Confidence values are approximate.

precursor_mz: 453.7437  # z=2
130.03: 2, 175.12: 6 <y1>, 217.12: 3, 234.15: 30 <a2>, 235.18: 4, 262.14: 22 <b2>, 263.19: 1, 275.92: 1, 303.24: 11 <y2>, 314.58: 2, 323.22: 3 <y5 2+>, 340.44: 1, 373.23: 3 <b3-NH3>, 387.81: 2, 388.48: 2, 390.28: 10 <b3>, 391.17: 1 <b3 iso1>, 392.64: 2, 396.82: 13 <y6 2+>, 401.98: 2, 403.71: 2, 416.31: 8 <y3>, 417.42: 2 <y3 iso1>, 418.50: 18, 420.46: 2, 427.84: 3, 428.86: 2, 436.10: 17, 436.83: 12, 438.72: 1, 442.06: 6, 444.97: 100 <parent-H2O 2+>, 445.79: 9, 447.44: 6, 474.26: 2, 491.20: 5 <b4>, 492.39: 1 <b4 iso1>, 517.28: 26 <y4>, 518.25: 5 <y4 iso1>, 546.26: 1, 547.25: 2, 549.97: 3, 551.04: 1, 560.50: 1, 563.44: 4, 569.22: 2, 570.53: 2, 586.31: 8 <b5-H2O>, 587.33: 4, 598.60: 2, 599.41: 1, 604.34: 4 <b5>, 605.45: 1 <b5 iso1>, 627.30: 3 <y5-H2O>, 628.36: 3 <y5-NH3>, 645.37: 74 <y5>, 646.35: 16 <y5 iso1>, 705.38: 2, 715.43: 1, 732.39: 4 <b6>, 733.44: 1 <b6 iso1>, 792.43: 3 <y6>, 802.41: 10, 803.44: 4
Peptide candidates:
1. NFQTIQR (0.99)
Mods: none
Molecular formula: C39H63N13O12
Share of listed intensity explained: 72%
Bond coverage: 6 of 6
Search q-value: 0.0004
Measured neutral mass: 905.473 Da
Order not shown by the fragments: none

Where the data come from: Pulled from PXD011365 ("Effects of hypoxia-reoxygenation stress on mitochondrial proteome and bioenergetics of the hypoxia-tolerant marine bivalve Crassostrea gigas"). Organism(s): Magallana gigas. The sample: material: gill mitochondria; extract: phosphoprotein-enriched mitochondrial proteins. The protease used was trypsin. Fragment m/z values are accurate only to about 0.5.